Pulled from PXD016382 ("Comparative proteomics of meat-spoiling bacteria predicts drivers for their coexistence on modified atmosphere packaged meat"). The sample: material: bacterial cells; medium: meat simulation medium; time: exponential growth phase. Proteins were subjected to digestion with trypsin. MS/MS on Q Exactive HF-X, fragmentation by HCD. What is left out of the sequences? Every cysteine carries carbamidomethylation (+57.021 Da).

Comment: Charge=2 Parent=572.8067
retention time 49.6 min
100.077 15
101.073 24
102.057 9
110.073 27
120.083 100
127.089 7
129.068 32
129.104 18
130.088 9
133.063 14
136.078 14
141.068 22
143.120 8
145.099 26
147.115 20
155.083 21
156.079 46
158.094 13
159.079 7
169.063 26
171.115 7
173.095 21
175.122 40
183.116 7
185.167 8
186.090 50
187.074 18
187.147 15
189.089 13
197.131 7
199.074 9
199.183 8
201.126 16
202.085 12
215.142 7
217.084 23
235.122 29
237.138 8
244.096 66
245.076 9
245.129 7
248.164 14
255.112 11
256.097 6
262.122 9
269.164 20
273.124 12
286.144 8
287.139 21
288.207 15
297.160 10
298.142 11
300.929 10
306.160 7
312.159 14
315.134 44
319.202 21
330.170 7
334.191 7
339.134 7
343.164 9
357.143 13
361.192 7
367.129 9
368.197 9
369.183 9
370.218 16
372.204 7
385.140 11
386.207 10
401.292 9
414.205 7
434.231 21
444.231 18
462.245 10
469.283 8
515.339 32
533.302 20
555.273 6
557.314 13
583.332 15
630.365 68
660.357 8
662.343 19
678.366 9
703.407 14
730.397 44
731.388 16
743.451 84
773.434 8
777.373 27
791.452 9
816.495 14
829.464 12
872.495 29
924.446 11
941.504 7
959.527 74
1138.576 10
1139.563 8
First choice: ANSELDNLLR - fairly confident, 90%
Modifications: none
Explained intensity: 29%
Bonds covered: 8 of 9
From protein: AI-2E family transporter (RAK27_01400, A0AAW9JRV3)
Protein positions: 132-141
Protein's organism: Carnobacterium maltaromaticum
Observed mass: 1143.599 Da
Peak identities: 102.057: imm. E; 158.094: a2; 169.063: b2-NH3; 175.122: y1; 186.090: b2; 245.129: a3; 255.112: b3-H2O; 256.097: b3-NH3; 273.124: b3; 288.207: y2; 312.159: internal SEL-H2O; 330.170: internal SEL; 343.164: internal LDN; 385.140: b4-NH3; 401.292: y3; 515.339: y4; 630.365: y5; 743.451: y6; 872.495: y7; 959.527: y8
Apparently also in the isolation window: ATAPHVTLFDEVDATK, 3+, precursor 572.30. Ions: 147.115: y1; 173.095: b2; 248.164: y2; 319.202: y3; 434.231: y4; 533.302: y5; 662.343: y6; 678.366: b7; 777.373: y7; 791.452: b8; 924.446: y8; 1138.576: y10